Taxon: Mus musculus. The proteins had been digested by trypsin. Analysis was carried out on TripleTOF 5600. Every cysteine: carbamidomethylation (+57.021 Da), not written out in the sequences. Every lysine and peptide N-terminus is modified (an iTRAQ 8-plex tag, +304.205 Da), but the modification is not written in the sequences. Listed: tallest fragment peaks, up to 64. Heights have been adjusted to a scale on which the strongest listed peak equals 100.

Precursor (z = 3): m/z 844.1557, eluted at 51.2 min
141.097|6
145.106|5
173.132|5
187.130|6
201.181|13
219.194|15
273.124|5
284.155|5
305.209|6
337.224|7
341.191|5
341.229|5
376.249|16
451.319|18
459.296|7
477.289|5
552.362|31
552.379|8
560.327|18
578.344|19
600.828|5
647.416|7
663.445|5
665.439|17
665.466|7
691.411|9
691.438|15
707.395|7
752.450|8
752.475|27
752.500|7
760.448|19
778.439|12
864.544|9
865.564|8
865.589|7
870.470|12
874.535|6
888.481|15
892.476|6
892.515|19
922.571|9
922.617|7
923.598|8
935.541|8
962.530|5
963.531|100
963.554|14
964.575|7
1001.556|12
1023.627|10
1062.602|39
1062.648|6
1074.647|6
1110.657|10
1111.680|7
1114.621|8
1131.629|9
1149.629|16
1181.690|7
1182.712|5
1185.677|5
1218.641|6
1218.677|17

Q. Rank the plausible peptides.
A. ATTLSNAVSSLASTGLSLTK, probability 0.99

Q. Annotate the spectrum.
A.
451.319	y1
552.362	y2
665.439	y3
752.475	y4
865.564	y5
922.571	y6
1023.627	y7
1110.657	y8
1181.690	y9
691.411	y11^2
376.249	b1
477.289	b2
578.344	b3
691.438	b4
892.515	b6
963.531	b7
1062.602	b8
1149.629	b9
560.327	b3-H2O
760.448	b5-H2O
1131.629	b9-H2O
1218.677	b10-H2O
935.541	a7
305.209	whole tag

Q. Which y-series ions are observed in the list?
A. y1, y2, y3, y4, y5, y6, y7, y8, y9 and y11.